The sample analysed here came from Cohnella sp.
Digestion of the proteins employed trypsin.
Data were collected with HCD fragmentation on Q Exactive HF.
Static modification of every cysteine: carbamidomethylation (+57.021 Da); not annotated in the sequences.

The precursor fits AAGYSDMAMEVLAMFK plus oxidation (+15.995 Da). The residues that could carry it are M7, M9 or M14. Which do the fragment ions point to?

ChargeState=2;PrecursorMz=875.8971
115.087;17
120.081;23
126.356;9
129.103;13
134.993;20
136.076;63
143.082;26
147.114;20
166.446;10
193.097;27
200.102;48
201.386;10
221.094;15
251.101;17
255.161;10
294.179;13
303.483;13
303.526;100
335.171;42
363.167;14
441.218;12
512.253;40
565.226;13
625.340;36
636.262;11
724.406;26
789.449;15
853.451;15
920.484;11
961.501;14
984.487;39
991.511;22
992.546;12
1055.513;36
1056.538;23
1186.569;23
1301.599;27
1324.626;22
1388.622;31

The site of modification is M14; the peptide is AAGYSDMAMEVLAM(ox)FK. Modification at M14 explains y4 at 512.253, y5 at 625.340 and y6 at 724.406; modification at M9 does not. There is a fit between y4 at 512.253, y5 at 625.340 and y8 at 984.487 and M14, and none between y4 at 512.253, y5 at 625.340 and y8 at 984.487 and M7.

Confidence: 0.99
Peak assignments: 147.114: y1, 294.179: y2, 441.218: y3, 512.253: y4, 625.340: y5, 724.406: y6, 853.451: y7, 984.487: y8, 1055.513: y9, 1186.569: y10, 1301.599: y11, 1388.622: y12, 143.082: b2, 200.102: b3, 363.167: b4, 565.226: b6, 129.103: y1-H2O, 789.449: y7-CH4SO, 1324.626: y12-CH4SO, 115.087: a2, 335.171: a4, 193.097: int(GY-CO), 221.094: int(GY), 251.101: int(YS), 120.081: F immonium, 136.076: Y immonium